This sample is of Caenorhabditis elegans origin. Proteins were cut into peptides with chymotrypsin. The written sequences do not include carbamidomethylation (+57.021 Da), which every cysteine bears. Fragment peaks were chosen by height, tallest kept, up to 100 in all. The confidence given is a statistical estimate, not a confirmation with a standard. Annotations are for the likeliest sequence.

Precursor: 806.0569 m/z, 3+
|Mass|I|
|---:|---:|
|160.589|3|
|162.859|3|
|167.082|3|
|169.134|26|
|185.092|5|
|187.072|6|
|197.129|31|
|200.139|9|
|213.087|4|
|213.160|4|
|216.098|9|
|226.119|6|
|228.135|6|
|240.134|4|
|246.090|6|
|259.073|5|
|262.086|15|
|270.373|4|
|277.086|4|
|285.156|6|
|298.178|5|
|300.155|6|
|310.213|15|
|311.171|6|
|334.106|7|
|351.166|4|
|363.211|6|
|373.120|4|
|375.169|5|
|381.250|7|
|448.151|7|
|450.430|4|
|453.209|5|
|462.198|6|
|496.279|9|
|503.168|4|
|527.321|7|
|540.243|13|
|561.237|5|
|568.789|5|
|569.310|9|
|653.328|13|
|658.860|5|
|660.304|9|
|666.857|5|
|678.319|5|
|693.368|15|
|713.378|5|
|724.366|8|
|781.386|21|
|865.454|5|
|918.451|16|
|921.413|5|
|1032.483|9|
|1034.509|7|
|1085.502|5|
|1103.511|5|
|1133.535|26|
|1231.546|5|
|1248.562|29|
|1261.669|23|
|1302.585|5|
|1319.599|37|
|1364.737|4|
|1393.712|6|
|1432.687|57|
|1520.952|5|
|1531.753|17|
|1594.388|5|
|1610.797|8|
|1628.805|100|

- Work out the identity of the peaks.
  y3 +RDY (453.209); y4 +S (540.243); y5 +I (653.328); y6 +Q (781.386); y7 +H (918.451); y8 +N (1032.483); y9 +T (1133.535); y10 +D (1248.562); y11 +A (1319.599); y11++ (660.304); y12 +L (1432.687); y13 +V (1531.753); y14 +P (1628.805); b3 +GGL (228.135); b4 +G (285.156); b6 +EM[Oxidation] (561.237); y10-NH3 (1231.546); y11-NH3 (1302.585); y14-H2O (1610.797); b8-CH4SO (724.366); a3 (200.139); internal PV-CO (169.134); internal GE (187.072); internal PV (197.129); internal VL (213.160); internal TN (216.098); internal EM[Oxidation]-H2O (259.073); internal M[Oxidation]N (262.086); internal EM[Oxidation] (277.086); internal LGE (300.155); internal IPV (310.213); internal GEM[Oxidation] (334.106); internal M[Oxidation]NI (375.169); internal PVLA (381.250); internal GEM[Oxidation]N (448.151); internal PVLAD (496.279)

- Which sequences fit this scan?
  GGLGEM[Oxidation]NIPVLADTNHQISRDY 99%

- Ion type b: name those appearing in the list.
  b3, b4 and b6.